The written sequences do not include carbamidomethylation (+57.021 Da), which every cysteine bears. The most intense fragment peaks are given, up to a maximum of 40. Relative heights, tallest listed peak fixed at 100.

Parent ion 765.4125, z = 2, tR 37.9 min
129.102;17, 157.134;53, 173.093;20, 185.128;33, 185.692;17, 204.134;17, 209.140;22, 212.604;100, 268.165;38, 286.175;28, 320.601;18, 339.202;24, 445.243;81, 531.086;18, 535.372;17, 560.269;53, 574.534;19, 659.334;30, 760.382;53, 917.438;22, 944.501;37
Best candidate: AITATQK(+56.03)TVDGPSGK [90%]
PTMs: propionylation on K7 | Mass error: +0.5 ppm | Explained intensity: 67% | Backbone bonds with an ion: 8 of 14 | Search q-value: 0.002 | Observed mass: 1528.810 Da | Peptide ends: one end was not made by the enzyme | Order not fixed by the main ion series: A1-I2, A4-Q6, G11-S13, G14-K15
Annotated peaks:
| m/z | ion |
|---|---|
| 204.134 | y2 |
| 445.243 | y5 |
| 560.269 | y6 |
| 659.334 | y7 |
| 760.382 | y8 |
| 944.501 | y9 |
| 185.128 | b2 |
| 286.175 | b3 |
| 129.102 | y1-H2O |
| 268.165 | b3-H2O |
| 339.202 | b4-H2O |
| 157.134 | a2 |
| 173.093 | int TA |

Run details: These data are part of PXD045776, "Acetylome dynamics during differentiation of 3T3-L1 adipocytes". organism=Mus musculus. Sample conditions: strain: 3T3-L1; material: differentiating adipocyte cells; extract: acetyl-lysine peptide immunoaffinity enrichment. The sample was digested using trypsin. Tandem mass spectra were obtained on Q Exactive HF.